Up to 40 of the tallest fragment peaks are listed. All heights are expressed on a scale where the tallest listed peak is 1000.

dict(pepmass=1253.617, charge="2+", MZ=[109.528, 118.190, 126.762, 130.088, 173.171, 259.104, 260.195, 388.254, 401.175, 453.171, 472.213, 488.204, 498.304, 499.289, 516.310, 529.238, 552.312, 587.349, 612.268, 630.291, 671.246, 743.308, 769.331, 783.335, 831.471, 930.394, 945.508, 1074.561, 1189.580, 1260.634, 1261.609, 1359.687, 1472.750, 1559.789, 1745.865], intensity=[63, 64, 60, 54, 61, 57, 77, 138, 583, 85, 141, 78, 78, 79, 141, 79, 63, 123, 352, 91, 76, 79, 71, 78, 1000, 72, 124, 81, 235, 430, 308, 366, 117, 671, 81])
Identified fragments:
y2+: 260.195
y4+: 388.254
y5+: 516.310
y6+: 587.349
y8+: 831.471
y9+: 945.508
y10+: 1074.561
y11+: 1189.580
y12+: 1260.634
y13+: 1359.687
y14+: 1472.750
y15+: 1559.789
b4+: 401.175
b5+: 472.213
b6+: 529.238
b7+: 630.291
y1-NH3+: 130.088
y5-NH3+: 499.289
b7-H2O+: 612.268
b8-H2O+: 743.308
b10-NH3+: 930.394
internal-SNG: 259.104
Suggested sequence: (+43.01)-VSNGAGTMSVSLVADENPFAQGALK
Posterior probability: 90%
Competing matches: none in contention
Molecular formula: C106H172N30O38S
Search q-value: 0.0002
Organism: Homo sapiens
Neutral mass: 2505.219 Da

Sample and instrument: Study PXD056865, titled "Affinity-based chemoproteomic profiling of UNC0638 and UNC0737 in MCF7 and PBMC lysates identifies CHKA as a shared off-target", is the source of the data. Species: Homo sapiens. Sample conditions: strain: peripheral blood mononuclear cells; material: whole cell lysate; extract: affinity pull-down on immobilised UNC0965 (biotinylated UNC0638). Proteins were subjected to digestion with trypsin. Data were collected on Q Exactive. Fragments with a clear isotope pattern were recalculated as singly charged ions.